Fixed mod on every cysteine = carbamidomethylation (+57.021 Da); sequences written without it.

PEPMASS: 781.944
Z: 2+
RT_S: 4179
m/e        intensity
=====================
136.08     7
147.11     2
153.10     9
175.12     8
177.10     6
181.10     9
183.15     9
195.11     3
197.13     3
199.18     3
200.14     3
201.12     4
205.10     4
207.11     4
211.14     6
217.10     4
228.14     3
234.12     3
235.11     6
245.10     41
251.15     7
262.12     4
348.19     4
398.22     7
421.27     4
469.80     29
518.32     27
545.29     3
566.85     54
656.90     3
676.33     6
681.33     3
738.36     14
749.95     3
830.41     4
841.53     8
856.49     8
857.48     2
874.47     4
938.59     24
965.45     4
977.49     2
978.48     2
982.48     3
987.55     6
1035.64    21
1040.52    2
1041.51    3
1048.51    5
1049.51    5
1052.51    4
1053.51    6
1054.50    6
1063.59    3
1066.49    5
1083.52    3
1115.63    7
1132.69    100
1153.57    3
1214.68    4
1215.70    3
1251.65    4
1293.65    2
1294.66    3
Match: SVPM[+15.9949]PPPPLFVLPR
Conf.: highly likely, 90%
Modifications: oxidation on M4
Elemental formula: C75H119N17O17S
Calculated monoisotopic mass: 1561.8691 Da
Share of listed intensity explained: 61%
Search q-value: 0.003
Protein match: Fetuin-B (FETUB, A0A6J2CI66)
Order not fixed by the main ion series: S1-M4, P8-P13
Interpreted peaks: 175.12 = y1 | 183.15 = internal-PL-CO | 195.11 = internal-PP | 197.13 = internal-VP | 211.14 = internal-PL | 217.10 = internal-PM[+15.9949]-CO | 245.10 = internal-PM[+15.9949] | 421.27 = y7(2+) | 469.80 = y8(2+) | 518.32 = y9(2+) | 566.85 = y10(2+) | 749.95 = p-CH4SO(2+) | 841.53 = y7 | 938.59 = y8 | 1035.64 = y9 | 1132.69 = y10

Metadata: This one is from Zalophus californianus. The sample: material: cerebrospinal fluid; setting: stranded animals in rehabilitation, collected post-mortem. The peptides result from digestion with trypsin. For these measurements the instrument was Orbitrap Fusion Lumos.